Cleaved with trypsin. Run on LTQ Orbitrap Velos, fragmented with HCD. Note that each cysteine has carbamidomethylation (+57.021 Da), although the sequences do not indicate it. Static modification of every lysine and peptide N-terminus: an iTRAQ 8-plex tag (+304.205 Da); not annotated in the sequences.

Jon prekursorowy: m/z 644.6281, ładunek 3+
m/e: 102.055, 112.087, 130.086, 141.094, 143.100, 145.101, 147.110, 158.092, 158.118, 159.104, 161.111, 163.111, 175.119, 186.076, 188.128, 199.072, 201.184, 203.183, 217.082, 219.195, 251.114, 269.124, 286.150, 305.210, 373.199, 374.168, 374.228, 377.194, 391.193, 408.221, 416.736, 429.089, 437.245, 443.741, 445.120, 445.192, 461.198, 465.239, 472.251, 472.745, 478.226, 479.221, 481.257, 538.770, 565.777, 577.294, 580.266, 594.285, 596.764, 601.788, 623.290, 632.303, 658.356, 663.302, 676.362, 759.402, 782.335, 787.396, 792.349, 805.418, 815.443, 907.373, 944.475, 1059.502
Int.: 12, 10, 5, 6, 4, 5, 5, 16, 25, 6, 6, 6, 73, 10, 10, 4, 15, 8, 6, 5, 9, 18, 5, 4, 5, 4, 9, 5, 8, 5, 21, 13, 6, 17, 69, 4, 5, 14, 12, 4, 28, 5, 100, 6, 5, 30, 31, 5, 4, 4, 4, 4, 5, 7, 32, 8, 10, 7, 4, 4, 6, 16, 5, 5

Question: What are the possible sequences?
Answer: CDM[Oxidation]EDERVVSSER
Certainty: 0.99
Other candidates: nothing close

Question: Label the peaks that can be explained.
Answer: 481.257 -> y8^2, 175.119 -> y1, 676.362 -> y6, 580.266 -> b2, 577.294 -> y5, 478.226 -> y4, 416.736 -> y7^2, 158.092 -> y1-NH3, 907.373 -> b5-CH4SO, 465.239 -> b1, 102.055 -> Imm-E, 472.251 -> y8-H2O^2, 112.087 -> Imm-R-NH3, 391.193 -> y3, 663.302 -> b3-CH4SO, 815.443 -> y7-NH3, 538.770 -> y9^2, 217.082 -> int SE, 437.245 -> a1, 408.221 -> y7-NH3^2, 658.356 -> y6-H2O, 594.285 -> y10-H2O^2, 479.221 -> y4 isotope, 286.150 -> y2-H2O, 461.198 -> y4-NH3, 944.475 -> y8-NH3, 1059.502 -> y9-NH3, 374.168 -> y3-NH3, 472.745 -> y8-NH3^2, 623.290 -> precursor-CH4SO^3, 792.349 -> b4-CH4SO, 199.072 -> int SE-H2O, 305.210 -> cleaved tag

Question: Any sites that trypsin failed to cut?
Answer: Yes; the enzyme missed 1, after R7.